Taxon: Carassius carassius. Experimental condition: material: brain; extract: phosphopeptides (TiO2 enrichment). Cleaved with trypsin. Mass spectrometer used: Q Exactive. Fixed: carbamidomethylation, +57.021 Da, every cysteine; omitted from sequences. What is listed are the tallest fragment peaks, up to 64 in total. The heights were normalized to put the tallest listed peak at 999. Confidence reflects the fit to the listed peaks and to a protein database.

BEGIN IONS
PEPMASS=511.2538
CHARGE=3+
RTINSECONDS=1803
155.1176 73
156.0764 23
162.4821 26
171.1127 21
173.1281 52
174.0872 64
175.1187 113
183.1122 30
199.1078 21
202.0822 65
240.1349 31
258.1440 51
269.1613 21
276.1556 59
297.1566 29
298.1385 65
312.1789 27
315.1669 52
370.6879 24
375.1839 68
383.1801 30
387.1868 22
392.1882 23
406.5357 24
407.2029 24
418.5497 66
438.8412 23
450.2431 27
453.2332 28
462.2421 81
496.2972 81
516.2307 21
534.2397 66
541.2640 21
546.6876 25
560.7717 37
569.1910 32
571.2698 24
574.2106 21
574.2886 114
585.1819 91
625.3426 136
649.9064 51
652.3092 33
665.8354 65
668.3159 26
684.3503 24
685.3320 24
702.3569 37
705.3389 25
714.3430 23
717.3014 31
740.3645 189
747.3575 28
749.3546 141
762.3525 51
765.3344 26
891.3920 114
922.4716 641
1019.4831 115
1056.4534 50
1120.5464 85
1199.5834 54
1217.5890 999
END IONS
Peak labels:
276.1556	y2 +EK
534.2397	y4 +EE
762.3525	y6 +DI
891.3920	y7 +E
1019.4831	y8 +K
1120.5464	y9 +T
560.7717	y9^2+
1217.5890	y10 +P
406.5357	y10^3+
665.8354	y11^2+ +L
202.0822	b2 +NS
315.1669	b3 +L
258.1440	y2-18
387.1868	y3-18
516.2307	y4-18
1199.5834	y10-18
297.1566	b3-18
298.1385	b3-17
312.1789	b6-18^2+
174.0872	a2
171.1127	int PT-28
199.1078	int PT
571.2698	int PTKED
First choice: NSLPTKEDIEEEK (0.99)
Mods: none
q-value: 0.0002
Measured neutral mass: 1530.740 Da
Order not shown by the fragments: N1-S2, D8-I9, E12-K13